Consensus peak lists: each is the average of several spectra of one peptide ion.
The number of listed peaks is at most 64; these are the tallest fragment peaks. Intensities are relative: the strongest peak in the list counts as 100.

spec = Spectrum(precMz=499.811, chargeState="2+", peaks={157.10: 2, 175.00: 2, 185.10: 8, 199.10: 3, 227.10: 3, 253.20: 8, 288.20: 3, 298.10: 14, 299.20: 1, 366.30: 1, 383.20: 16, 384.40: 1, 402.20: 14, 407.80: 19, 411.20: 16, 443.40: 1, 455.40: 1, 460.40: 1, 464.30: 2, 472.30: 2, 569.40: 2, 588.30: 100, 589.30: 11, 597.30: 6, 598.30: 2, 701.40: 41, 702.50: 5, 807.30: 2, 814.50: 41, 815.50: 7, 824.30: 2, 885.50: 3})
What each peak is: 175.00 y1, 288.20 y2, 402.20 y3, 588.30 y4, 701.40 y5, 814.50 y6, 407.80 y6^2, 885.50 y7, 185.10 b2, 298.10 b3, 411.20 b4, 597.30 b5, 383.20 a4, 589.30 y4 iso1, 598.30 b5 iso1, 702.50 y5 iso1, 815.50 y6 iso1
Candidates, best first:
1) LALIWNIR (0.99)
Elemental formula: C48H79N13O10 | Theoretical neutral mass: 997.6073 Da | Matched intensity: 90% | Bonds covered: 7 of 7 | Protein: Uncharacterized methyltransferase C25B8.09 (SPAC25B8.09, Q9UTA9) | Protein positions: 130-137 | Stretches of unproven order: none

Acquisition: The sample analysed here came from Schizosaccharomyces pombe. Fragmented by CID. Fragment tolerance: 0.5 m/z.